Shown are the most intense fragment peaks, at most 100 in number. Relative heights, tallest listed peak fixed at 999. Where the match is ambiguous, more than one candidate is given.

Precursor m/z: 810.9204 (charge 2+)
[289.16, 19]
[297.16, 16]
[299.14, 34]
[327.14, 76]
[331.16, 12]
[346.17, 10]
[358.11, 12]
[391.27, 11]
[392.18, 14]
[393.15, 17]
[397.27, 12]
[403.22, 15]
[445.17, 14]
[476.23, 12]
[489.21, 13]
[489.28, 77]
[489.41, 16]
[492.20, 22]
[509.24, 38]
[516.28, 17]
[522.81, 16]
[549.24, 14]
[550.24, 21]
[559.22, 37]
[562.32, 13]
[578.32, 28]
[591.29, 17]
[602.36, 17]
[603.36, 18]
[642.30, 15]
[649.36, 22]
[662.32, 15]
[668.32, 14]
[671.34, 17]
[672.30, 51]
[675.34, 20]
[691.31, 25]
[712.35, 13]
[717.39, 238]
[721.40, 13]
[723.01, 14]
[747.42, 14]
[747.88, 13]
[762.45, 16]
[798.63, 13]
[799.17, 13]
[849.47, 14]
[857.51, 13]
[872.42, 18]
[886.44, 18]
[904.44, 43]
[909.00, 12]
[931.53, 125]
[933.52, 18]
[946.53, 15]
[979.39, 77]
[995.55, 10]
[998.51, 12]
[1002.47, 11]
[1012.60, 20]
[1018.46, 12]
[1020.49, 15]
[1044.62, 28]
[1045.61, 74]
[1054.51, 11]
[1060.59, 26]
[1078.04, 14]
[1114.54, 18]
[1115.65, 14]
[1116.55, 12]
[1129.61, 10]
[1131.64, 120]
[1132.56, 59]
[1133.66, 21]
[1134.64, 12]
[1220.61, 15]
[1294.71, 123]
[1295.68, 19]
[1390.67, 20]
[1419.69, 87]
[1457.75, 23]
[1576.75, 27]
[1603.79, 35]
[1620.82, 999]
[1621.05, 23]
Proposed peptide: YYYSIK(+86.04)DISIGGR - 90%
PTMs: hydroxyisobutyrylation on K6
Elemental formula: C75H113N17O23
Precursor mass error: +4.1 ppm
Share of listed intensity explained: 33%
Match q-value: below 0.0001
Organism: Mus musculus
Observed mass: 1619.826 Da
What each peak is:
ion	m/z
a2	299.14
b2	327.14
y5	489.28
y9^2+	522.81
b4-H2O	559.22
internal YSIK(+86.04)	578.32
y6	602.36
b5-H2O	672.30
y7	717.39
b6-H2O	886.44
b6	904.44
y8	931.53
y9	1044.62
b8-H2O	1114.54
y10	1131.64
b8	1132.56
y11	1294.71
y12	1457.75

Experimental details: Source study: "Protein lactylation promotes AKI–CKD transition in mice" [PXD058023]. Sample from Mus musculus. Experimental condition: material: kidney. Peptides were produced with trypsin as the protease. The mass spectrometer was timsTOF Pro. Fragment m/z values are singly charged equivalents where a charge could be assigned, and as recorded otherwise.